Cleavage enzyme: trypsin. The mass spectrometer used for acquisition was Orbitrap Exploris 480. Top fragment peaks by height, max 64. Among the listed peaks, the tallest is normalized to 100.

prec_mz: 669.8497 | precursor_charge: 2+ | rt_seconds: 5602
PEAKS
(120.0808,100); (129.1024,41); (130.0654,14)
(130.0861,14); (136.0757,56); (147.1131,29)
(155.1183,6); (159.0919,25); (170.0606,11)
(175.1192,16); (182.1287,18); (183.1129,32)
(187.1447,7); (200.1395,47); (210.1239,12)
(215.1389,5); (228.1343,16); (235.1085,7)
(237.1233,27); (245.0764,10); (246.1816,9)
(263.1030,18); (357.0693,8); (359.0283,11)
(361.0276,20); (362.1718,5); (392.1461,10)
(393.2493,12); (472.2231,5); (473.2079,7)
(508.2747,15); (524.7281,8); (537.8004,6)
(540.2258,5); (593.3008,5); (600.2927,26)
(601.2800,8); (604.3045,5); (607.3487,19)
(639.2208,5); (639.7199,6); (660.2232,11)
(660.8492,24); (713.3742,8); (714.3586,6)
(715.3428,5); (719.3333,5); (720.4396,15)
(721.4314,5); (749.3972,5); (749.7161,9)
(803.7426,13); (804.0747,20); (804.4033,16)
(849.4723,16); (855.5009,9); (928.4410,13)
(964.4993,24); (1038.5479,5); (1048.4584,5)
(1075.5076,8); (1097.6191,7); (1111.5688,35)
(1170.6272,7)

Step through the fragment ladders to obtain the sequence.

From precursor m/z 669.8497 and charge 2+, the neutral mass comes to 1337.685 Da.

Take water plus a proton (19.018) as the start and read the y series from the C-terminus:
y1 147.1131: +128.0953 = K
y2 246.1816: +99.0685 = V
y3 393.2493: +147.0677 = F
y4 508.2747: +115.0254 = D
y5 607.3487: +99.0740 = V
y7 849.4723: +242.1236 = tentatively E + L/I, or K + N, order unknown
y8 964.4993: +115.0270 = D
y9 1111.5688: +147.0695 = F
From the end of the y ladder to the whole peptide (MH+): 227.12 = tentatively A + R, or L/I + N, or Q + V, order unknown

Reading, N- to C-terminus: <227.12>FD<242.1236>VDFVK (unresolved stretches are given as masses).

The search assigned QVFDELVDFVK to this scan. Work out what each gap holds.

227.12: QV, 227.127 by calculation
242.1236: EL, 242.127 by calculation
Calculated mass 1337.687 Da; observed 1337.685 Da.

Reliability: 0.99
Fragment annotation: 147.1131 (y1+), 246.1816 (y2+), 393.2493 (y3+), 508.2747 (y4+), 607.3487 (y5+), 849.4723 (y7+), 964.4993 (y8+), 1111.5688 (y9+), 228.1343 (b2+), 129.1024 (y1-H2O+), 130.0861 (y1-NH3+), 210.1239 (b2-H2O+), 472.2231 (b4-H2O+), 473.2079 (b4-NH3+), 928.4410 (b8-H2O+), 1075.5076 (b9-H2O+), 200.1395 (a2+), 660.8492 (precursor-H2O++), 235.1085 (FD-CO internal), 245.0764 (DE internal), 263.1030 (FD internal), 362.1718 (VFD internal), 392.1461 (FDE internal), 120.0808 (immonium F)